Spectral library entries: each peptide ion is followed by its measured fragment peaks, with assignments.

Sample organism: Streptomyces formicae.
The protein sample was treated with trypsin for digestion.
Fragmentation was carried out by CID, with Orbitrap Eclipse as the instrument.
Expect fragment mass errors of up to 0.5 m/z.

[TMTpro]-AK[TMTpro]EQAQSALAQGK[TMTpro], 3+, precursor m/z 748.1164
1) 451.38	116 = y1
2) 469.27	85 = b3^2
3) 508.35	634 = y2
4) 533.33	105 = b4^2
5) 568.83	148 = b5^2
6) 619.35	194 = y3-NH3
7) 632.84	367 = b6^2
8) 633.44	81
9) 636.45	471 = y3
10) 676.36	290 = b7^2
11) 676.90	100
12) 698.08	83
13) 702.93	299 = b8-H2O^2
14) 703.50	104
15) 707.44	687 = y4
16) 708.47	129 = y4 isotope
17) 712.01	910 = b8^2
18) 712.54	284
19) 736.51	114
20) 738.81	96
21) 768.50	1000 = b9^2
22) 769.09	256
23) 803.96	897 = b10^2
24) 804.52	354
25) 820.54	283 = y5
26) 868.02	617 = b11^2
27) 868.55	378
28) 891.58	102 = y6
29) 896.53	119 = b12^2
30) 978.59	180 = y7
31) 1007.10	122
32) 1007.65	87
33) 1041.60	278
34) 1042.04	293
35) 1042.55	262
36) 1043.07	355
37) 1043.54	457
38) 1044.05	720
39) 1044.60	421
40) 1045.12	105
Estimated confidence: 99%